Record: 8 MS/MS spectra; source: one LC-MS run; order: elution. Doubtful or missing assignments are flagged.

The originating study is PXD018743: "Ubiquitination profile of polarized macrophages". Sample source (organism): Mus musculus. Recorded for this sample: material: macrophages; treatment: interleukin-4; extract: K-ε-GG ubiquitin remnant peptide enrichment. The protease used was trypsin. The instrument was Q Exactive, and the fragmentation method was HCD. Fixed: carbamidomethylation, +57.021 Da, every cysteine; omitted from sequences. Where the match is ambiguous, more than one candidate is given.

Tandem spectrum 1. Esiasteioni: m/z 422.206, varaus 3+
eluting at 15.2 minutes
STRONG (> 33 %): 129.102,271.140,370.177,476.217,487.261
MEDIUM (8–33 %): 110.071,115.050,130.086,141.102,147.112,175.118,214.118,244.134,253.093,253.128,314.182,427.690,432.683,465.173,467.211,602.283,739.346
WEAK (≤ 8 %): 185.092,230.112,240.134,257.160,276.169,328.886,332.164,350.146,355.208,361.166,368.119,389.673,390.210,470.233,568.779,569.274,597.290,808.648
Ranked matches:
1. AK(gg)PDHDPNTR 0.99
Fragment matches: 110.071 = immonium H, 175.118 = y_1, 244.134 = y_4++, 253.093 = internal-DH, 276.169 = y_2, 314.182 = b_2, 332.164 = b_5++, 350.146 = internal-PDH, 368.119 = internal-DHD, 370.177 = y_6++, 389.673 = b_6++, 390.210 = y_3, 427.690 = y_7++, 465.173 = internal-PDHD, 467.211 = y_8-H2O++, 470.233 = y_4-NH3, 476.217 = y_8++, 487.261 = y_4, 597.290 = y_9++, 602.283 = y_5, 739.346 = y_6

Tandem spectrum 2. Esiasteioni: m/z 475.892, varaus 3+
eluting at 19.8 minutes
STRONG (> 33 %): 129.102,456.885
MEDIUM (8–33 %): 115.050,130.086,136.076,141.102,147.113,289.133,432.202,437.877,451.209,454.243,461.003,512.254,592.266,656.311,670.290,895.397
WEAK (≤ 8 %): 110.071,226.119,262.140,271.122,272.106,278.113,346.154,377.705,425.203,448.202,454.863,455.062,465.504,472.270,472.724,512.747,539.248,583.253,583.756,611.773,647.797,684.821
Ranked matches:
1. KCK(gg)PQMNYDK 0.65
2. K(gg)CKPQMNYDK 0.35
Too few site-determining ions to place the modification firmly.
Fragment matches for the first candidate: 129.102 = y_1-H2O, 130.086 = y_1-NH3, 136.076 = immonium Y, 147.113 = y_1, 262.140 = y_2, 271.122 = b_2-H2O, 272.106 = b_2-NH3, 289.133 = b_2, 425.203 = y_3, 448.202 = y_7++, 539.248 = y_4, 670.290 = y_5, 895.397 = y_7

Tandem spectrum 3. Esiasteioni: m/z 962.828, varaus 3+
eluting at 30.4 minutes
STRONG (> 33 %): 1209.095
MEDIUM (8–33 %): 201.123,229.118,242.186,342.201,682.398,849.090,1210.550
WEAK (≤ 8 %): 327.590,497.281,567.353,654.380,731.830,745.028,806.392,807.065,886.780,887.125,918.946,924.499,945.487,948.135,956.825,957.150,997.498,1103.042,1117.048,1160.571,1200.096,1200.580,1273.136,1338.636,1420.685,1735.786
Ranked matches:
1. DILKPSPGK(gg)SPGTRPEDEADGKPPQR 0.90
Fragment matches: 201.123 = a_2, 229.118 = b_2, 242.186 = internal-LK, 342.201 = b_3, 497.281 = y_4, 567.353 = b_5, 654.380 = b_6, 682.398 = y_6, 849.090 = y_23+++, 918.946 = y_17++, 945.487 = b_17++, 956.825 = parent-H2O+++, 957.150 = parent-NH3+++, 997.498 = y_9, 1103.042 = b_20++, 1117.048 = y_20++, 1160.571 = y_21++, 1200.096 = y_22-H2O++, 1200.580 = y_22-NH3++, 1209.095 = y_22++, 1273.136 = y_23++, 1338.636 = y_12

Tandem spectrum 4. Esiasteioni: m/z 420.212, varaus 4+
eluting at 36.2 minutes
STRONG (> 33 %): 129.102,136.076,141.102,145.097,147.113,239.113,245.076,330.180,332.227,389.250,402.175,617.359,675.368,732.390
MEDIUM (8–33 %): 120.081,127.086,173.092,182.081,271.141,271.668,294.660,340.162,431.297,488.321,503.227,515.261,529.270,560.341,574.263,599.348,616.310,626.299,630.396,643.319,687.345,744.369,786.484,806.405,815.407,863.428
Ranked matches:
1. ATTHYLQMDEVK(gg)K 0.99
Fragment matches: 129.102 = y_1-H2O, 136.076 = immonium Y, 145.097 = a_2, 147.113 = y_1, 173.092 = b_2, 239.113 = internal-TH, 245.076 = internal-DE, 340.162 = internal-TTH, 389.250 = y_2, 402.175 = internal-THY, 488.321 = y_3, 503.227 = internal-TTHY, 515.261 = internal-THYL, 574.263 = b_5, 599.348 = y_4-H2O, 617.359 = y_4, 687.345 = b_6, 732.390 = y_5, 744.369 = y_11-H2O++, 815.407 = b_7, 863.428 = y_6

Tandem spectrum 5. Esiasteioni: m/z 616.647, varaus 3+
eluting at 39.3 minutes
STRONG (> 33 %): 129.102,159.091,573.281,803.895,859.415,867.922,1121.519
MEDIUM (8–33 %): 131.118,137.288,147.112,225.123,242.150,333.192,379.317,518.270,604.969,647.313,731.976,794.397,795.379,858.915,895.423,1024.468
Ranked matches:
1. IQK(gg)DKPETFEGQWK 0.80
2. IQKDK(gg)PETFEGQWK 0.20
Too few site-determining ions to place the modification firmly.
Fragment matches for the first candidate: 129.102 = y_1-H2O, 147.112 = y_1, 159.091 = immonium W, 225.123 = b_2-NH3, 242.150 = b_2, 333.192 = y_2, 518.270 = y_4, 647.313 = y_5, 795.379 = y_12-NH3++, 803.895 = y_12++, 858.915 = y_13-H2O++, 859.415 = y_13-NH3++, 867.922 = y_13++, 895.423 = y_7, 1024.468 = y_8, 1121.519 = y_9

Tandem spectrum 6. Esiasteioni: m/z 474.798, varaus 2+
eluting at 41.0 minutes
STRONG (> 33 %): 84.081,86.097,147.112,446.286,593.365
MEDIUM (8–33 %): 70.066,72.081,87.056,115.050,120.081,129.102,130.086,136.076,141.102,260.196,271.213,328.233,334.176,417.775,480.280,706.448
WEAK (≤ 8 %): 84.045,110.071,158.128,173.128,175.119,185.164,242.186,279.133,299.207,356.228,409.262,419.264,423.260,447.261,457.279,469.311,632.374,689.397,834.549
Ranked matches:
1. K(gg)ILGYIK 0.90
2. K(gg)LLGYLK 0.10
The I/L forms fit the peaks equally well.
Fragment matches for the first candidate: 84.081 = immonium K-NH3, 86.097 = immonium L/I, 129.102 = y_1-H2O, 130.086 = y_1-NH3, 136.076 = immonium Y, 147.112 = y_1, 242.186 = y_2-H2O, 260.196 = y_2, 328.233 = a_2, 334.176 = internal-LGY, 356.228 = b_2, 423.260 = y_3, 447.261 = internal-ILGY, 469.311 = b_3, 480.280 = y_4, 593.365 = y_5, 689.397 = b_5, 706.448 = y_6

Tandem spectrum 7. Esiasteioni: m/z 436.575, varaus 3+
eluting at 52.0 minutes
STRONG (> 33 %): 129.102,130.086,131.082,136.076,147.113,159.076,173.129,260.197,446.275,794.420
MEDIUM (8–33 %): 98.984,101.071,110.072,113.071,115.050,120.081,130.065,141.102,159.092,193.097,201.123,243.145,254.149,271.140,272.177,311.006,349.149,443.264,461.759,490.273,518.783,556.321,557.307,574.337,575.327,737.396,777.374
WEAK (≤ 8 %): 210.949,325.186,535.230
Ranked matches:
1. ASLK(gg)GYQWLK 0.99
Fragment matches: 101.071 = immonium Q, 129.102 = y_1-H2O, 130.086 = y_1-NH3, 131.082 = a_2, 136.076 = immonium Y, 147.113 = y_1, 159.076 = b_2, 159.092 = immonium W, 173.129 = internal-SL-CO, 201.123 = internal-SL, 254.149 = b_3-H2O, 260.197 = y_2, 349.149 = internal-GYQ, 443.264 = internal-SLK(gg), 446.275 = y_3, 518.783 = y_7++, 535.230 = internal-GYQW, 556.321 = y_4-H2O, 557.307 = y_4-NH3, 574.337 = y_4, 575.327 = y_8++, 737.396 = y_5, 794.420 = y_6

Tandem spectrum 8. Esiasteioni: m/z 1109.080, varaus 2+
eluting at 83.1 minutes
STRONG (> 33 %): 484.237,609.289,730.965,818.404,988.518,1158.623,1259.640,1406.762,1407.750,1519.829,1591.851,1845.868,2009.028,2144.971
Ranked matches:
1. (ac)-ATPDSLALFTGLGLSENK(gg)AR 0.90
Fragment matches: 484.237 = internal-PDSLA, 609.289 = b_6-H2O, 818.404 = y_6, 988.518 = y_8, 1158.623 = y_10, 1406.762 = y_12, 1519.829 = y_13